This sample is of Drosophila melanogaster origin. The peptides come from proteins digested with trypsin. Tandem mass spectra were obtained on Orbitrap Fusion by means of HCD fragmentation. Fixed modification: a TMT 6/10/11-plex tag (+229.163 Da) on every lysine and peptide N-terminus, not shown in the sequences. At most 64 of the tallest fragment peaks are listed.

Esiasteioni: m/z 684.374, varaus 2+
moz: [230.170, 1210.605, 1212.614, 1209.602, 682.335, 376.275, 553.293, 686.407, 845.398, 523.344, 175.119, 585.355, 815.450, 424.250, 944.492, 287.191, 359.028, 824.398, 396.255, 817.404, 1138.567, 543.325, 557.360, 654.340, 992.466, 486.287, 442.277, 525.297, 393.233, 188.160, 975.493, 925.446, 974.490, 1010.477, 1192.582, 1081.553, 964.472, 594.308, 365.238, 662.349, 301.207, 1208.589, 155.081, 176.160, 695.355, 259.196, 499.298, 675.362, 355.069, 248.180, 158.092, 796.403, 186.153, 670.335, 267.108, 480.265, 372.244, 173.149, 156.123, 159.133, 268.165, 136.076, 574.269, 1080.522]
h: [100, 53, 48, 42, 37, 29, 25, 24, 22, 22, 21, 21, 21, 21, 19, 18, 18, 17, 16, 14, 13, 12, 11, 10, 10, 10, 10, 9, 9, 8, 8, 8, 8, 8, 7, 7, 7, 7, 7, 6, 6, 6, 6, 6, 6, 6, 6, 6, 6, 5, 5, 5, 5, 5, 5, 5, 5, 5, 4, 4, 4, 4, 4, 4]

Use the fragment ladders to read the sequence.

Precursor at m/z 684.374 and 2+, hence neutral mass 1366.733 Da.

y series | from C-terminus | start H2O + H+ (19.018):
y1 376.275: +357.257 = K(+229.16)
y2 523.344: +147.069 = F
y3 686.407: +163.063 = Y
y4 815.450: +129.043 = E
y5 944.492: +129.042 = E
y6 1081.553: +137.061 = H
Remainder from the last y ion to MH+: 286.19 = G with the terminal +229.16

b series from the N-terminal end, starting value H+ (1.007):
b1 287.191: +286.184 = G with the terminal +229.16
b2 424.250: +137.059 = H
b3 553.293: +129.043 = E
b4 682.335: +129.042 = E
b5 845.398: +163.063 = Y
b6 992.466: +147.068 = F
From the last b ion to the whole peptide (MH+ - H2O): 357.26 = K(+229.16)

The matched peptide is GHEEYFK, calculated mass 1366.729 Da.

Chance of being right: 0.99
Assignments:
136.076  immonium Y
230.170  intact tag
259.196  a1
287.191  b1
376.275  y1
396.255  a2
424.250  b2
523.344  y2
525.297  a3
553.293  b3
654.340  a4
675.362  prec-H2O²⁺
682.335  b4
686.407  y3
815.450  y4
817.404  a5
845.398  b5
944.492  y5
964.472  a6
992.466  b6
1081.553  y6